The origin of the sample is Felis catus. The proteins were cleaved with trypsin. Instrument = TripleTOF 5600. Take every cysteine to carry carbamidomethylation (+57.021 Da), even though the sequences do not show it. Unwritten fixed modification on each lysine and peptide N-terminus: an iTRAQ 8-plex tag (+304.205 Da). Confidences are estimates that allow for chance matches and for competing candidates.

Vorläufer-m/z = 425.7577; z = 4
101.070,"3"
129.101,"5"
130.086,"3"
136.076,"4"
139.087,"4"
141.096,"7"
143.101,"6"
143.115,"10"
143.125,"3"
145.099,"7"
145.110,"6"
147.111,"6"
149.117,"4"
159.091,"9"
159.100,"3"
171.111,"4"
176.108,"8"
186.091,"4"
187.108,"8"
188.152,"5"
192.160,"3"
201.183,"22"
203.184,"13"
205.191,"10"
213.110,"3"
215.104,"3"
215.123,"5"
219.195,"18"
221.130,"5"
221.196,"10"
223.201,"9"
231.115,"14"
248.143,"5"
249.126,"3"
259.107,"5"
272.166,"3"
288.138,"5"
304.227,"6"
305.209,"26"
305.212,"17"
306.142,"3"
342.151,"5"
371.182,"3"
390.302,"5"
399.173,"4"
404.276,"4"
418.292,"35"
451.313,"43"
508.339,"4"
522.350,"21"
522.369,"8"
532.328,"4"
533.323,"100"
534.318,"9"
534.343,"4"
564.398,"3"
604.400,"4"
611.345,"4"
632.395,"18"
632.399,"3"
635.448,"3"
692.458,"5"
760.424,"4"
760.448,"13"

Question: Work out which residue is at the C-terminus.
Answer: Lysine, i.e. K.

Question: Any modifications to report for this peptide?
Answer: No, nothing to report.

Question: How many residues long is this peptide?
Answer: Residue count: 10.

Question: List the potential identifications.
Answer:
#1 LDVQFTGLAK | confident, 99%

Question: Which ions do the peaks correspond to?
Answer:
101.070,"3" imm(Q)
129.101,"5" none
130.086,"3" none
136.076,"4" none
139.087,"4" none
141.096,"7" none
143.101,"6" none
143.115,"10" none
143.125,"3" none
145.099,"7" none
145.110,"6" none
147.111,"6" none
149.117,"4" none
159.091,"9" none
159.100,"3" none
171.111,"4" internal GL
176.108,"8" none
186.091,"4" none
187.108,"8" internal DV-CO
188.152,"5" none
192.160,"3" none
201.183,"22" none
203.184,"13" none
205.191,"10" none
213.110,"3" none
215.104,"3" internal DV
215.123,"5" none
219.195,"18" none
221.130,"5" none
221.196,"10" none
223.201,"9" none
231.115,"14" none
248.143,"5" none
249.126,"3" none
259.107,"5" none
272.166,"3" none
288.138,"5" none
304.227,"6" none
305.209,"26" none
305.212,"17" cleaved tag
306.142,"3" internal FTG
342.151,"5" none
371.182,"3" none
390.302,"5" a1
399.173,"4" none
404.276,"4" none
418.292,"35" b1
451.313,"43" y1
508.339,"4" none
522.350,"21" y2
522.369,"8" none
532.328,"4" none
533.323,"100" b2
534.318,"9" none
534.343,"4" none
564.398,"3" none
604.400,"4" a3
611.345,"4" none
632.395,"18" b3
632.399,"3" none
635.448,"3" y3
692.458,"5" y4
760.424,"4" none
760.448,"13" b4

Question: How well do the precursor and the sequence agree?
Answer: Computed m/z 425.7605, giving -6.6 ppm error.

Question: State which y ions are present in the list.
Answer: y1, y2, y3 and y4.

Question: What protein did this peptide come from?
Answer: Calponin-homology (CH) domain-containing protein (FLNA, A0ABI7VSR4), residues 907 to 916.

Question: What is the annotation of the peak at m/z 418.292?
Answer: The peak at m/z 418.292 is the ion b1, which here means the first residue (L), charge 1+.